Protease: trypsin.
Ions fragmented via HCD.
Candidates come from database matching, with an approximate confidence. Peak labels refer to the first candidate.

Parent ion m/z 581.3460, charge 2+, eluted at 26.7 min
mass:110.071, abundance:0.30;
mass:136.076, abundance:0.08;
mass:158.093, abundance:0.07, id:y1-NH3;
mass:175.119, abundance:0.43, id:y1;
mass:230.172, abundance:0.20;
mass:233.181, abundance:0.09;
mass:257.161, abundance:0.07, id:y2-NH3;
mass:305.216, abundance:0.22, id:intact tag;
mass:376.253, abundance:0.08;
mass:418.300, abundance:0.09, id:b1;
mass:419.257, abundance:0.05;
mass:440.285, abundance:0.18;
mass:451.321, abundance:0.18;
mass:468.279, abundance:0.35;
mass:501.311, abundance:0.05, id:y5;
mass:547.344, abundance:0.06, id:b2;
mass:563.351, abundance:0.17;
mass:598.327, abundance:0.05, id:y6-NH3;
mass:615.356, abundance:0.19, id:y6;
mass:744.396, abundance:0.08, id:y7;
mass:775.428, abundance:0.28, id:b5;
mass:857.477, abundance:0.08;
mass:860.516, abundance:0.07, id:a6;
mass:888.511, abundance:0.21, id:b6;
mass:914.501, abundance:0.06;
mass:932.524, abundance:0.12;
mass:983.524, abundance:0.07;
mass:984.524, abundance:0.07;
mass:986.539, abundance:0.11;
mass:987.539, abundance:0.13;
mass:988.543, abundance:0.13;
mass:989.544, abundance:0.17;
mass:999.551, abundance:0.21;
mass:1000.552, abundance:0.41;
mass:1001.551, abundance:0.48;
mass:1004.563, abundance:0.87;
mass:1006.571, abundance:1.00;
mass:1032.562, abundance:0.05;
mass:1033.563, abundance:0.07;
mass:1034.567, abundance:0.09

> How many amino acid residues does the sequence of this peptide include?
Its length is 8 residues.

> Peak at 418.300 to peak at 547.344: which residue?
Spacing 129.044 -> glutamate (E), residue mass 129.043.

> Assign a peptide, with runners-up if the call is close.
1. [TMTpro]-LENGGLVR - strong, 90%

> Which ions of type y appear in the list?
y1, y5, y6 and y7.

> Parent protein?
ORC ubiquitin ligase 1 (OBI1, Q5W0B1), residues 190 to 197.

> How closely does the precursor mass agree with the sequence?
Calculated m/z: 581.3492; error: -5.5 ppm.

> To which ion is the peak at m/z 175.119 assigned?
The peak at m/z 175.119 is assigned to y1, which represents the last residue (R), charge 1+.